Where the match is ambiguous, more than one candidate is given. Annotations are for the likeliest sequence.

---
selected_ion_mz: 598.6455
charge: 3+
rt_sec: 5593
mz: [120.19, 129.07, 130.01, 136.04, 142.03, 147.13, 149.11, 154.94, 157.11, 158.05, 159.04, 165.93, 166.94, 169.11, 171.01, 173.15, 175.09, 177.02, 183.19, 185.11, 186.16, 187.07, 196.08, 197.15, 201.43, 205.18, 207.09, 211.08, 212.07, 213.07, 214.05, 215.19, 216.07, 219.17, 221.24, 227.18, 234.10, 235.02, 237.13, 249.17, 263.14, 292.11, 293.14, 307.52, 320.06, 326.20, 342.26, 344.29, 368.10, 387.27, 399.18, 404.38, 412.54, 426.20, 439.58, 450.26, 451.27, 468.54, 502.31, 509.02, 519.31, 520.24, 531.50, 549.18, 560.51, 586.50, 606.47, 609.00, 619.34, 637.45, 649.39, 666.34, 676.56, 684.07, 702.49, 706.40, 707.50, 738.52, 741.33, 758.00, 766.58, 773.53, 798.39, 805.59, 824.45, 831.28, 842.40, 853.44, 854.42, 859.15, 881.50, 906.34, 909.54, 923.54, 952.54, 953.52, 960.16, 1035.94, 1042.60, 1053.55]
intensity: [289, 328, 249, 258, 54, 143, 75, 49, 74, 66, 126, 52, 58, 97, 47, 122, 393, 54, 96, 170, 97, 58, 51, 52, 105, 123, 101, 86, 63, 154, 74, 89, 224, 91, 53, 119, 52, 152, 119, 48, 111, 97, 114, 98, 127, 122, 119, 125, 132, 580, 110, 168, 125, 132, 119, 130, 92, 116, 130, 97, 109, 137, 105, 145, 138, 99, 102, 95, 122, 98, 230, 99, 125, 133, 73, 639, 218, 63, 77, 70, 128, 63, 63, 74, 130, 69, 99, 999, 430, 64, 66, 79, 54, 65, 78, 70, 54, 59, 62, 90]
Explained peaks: 175.09 [y1+], 387.27 [y3+], 502.31 [y4+], 649.39 [y5+], 706.40 [y6+], 853.44 [y7+], 952.54 [y8+], 1053.55 [y9+], 216.07 [b2+], 450.26 [b4+], 741.33 [b6+], 842.40 [b7+], 157.11 [y1-H2O+], 923.54 [b8-H2O+], 120.19 [imm F], 136.04 [imm Y], 707.50 [y6+ iso1], 854.42 [y7+ iso1]
What it could be:
1) SKSFYQTVFGFDVLR - 0.99
Formula: C85H124N20O23 | Theoretical neutral mass: 1792.9148 Da | Error: -0.1 ppm | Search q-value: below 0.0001

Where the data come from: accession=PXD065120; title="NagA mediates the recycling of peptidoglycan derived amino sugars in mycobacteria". The sample was taken from Mycolicibacterium smegmatis. Recorded for this sample: material: whole cells; medium: Middlebrook 7H9; time: mid-exponential phase (OD600 0.8); genotype: wild type. Digestion of the proteins employed trypsin. Data were collected on Orbitrap Fusion. Fragments were measured at unit resolution, so match them within 0.5 m/z.